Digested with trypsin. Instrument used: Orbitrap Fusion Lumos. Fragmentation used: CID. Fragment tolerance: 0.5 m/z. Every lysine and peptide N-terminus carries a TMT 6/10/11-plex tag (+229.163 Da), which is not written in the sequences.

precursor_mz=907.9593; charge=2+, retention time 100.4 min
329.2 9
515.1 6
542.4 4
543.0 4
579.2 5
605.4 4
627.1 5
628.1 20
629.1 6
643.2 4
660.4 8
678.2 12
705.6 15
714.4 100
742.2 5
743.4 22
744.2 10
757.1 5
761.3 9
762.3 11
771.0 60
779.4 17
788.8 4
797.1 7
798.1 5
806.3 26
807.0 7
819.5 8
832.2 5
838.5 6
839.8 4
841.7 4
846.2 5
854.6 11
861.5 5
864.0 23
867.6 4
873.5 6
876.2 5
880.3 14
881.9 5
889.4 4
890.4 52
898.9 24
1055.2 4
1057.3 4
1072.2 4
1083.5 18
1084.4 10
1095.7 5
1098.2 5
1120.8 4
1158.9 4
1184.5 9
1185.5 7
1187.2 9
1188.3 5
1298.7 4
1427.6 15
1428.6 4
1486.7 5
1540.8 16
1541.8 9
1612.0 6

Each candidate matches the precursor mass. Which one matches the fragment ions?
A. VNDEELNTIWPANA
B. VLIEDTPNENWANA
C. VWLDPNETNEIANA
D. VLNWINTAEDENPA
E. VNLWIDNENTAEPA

Option C. How many b and y ions match? 4 for A, 4 for B, 14 for C, 4 for D and 5 for E.

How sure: confident, 99%
Fragment assignments: 898.9 [precursor-H2O++] | 743.4 [b4] | 628.1 [b3] | 1083.5 [b7] | 1540.8 [b11] | 1427.6 [b10] | 1084.4 [b7 isotope] | 744.2 [b4 isotope] | 329.2 [b1] | 1541.8 [b11 isotope] | 1184.5 [b8] | 1187.2 [y11] | 1185.5 [b8 isotope] | 629.1 [b3 isotope] | 1188.3 [y11 isotope] | 1486.7 [y13] | 1428.6 [b10 isotope] | 1298.7 [b9]